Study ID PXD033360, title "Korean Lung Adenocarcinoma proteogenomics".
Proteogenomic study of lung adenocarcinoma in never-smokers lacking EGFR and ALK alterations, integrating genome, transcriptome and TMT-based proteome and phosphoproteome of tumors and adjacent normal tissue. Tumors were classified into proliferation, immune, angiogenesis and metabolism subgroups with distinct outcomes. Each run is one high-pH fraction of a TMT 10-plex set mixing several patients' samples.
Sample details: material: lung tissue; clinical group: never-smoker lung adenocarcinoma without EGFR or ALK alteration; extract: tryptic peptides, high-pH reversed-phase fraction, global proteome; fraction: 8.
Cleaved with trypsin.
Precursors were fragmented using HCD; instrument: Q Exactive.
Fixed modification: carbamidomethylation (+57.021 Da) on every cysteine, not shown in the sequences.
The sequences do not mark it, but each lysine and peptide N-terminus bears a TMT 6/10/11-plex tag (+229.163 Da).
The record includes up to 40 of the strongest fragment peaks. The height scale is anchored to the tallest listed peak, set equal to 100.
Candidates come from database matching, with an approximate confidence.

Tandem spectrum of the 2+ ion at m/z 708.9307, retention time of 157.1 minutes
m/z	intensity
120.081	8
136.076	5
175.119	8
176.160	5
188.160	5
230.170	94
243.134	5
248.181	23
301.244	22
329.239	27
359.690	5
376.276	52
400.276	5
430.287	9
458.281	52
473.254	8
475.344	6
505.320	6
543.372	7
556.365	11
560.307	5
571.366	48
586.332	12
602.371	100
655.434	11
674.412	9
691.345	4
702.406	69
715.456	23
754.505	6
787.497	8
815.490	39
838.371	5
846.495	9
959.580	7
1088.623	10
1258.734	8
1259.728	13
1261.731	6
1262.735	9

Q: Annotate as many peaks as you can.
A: 230.170 is tag ion | 243.134 is int. EL | 301.244 is a(1) | 329.239 is b(1) | 376.276 is y(1) | 430.287 is a(2) | 458.281 is b(2) | 505.320 is y(2) | 543.372 is a(3) | 571.366 is b(3) | 602.371 is y(3) | 674.412 is a(4) | 702.406 is b(4) | 715.456 is y(4) | 787.497 is a(5) | 815.490 is b(5) | 846.495 is y(5) | 959.580 is y(6) | 1088.623 is y(7)

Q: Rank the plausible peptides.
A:
1. VELMLPEK - 0.99

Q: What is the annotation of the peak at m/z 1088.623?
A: Peak m/z 1088.623 -> y(7): the last 7 residues (ELMLPEK), charge 1+.

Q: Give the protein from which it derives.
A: Mitochondrial pyruvate carrier 2 (MPC2, O95563), residues 20 to 27.

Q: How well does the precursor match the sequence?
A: That is an error of +0.3 ppm, since the calculated m/z is 708.9305.

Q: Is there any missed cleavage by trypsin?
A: None present.